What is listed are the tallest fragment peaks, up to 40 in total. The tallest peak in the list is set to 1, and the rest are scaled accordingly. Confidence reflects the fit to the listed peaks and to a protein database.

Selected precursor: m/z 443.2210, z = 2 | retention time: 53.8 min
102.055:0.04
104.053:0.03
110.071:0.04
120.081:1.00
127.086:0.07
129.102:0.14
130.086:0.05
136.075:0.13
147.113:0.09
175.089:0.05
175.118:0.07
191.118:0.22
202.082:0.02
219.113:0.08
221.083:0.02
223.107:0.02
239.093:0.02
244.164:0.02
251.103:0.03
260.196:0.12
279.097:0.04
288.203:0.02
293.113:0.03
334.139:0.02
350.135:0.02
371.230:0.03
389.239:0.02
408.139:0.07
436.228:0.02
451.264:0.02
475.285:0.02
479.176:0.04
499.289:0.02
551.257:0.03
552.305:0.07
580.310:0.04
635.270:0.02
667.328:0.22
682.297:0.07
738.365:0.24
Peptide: FADYELK
Posterior probability: 0.99
PTMs: none; Elemental formula: C42H60N8O13; Calculated monoisotopic mass: 884.4280 Da; Matched intensity: 82%; Bonds covered: 6 of 6; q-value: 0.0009; Residues whose order the peaks leave open: none
What each peak is: 120.081 F immonium; 738.365 y6; 191.118 a2; 667.328 y5; 129.102 y1-H2O; 136.075 Y immonium; 260.196 y2; 147.113 y1; 219.113 b2; 552.305 y4; 408.139 internal DYE; 130.086 y1-NH3; 279.097 internal DY; 479.176 internal ADYE; 102.055 E immonium; 251.103 internal DY-CO; 293.113 internal YE; 371.230 y3-H2O; 350.135 internal ADY; 389.239 y3; 334.139 b3

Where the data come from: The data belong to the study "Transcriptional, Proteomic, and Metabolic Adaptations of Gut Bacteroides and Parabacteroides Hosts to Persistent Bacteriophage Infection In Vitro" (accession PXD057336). Digestion was done with trypsin. MS instrument: Orbitrap Exploris 480 | fragmentation: HCD.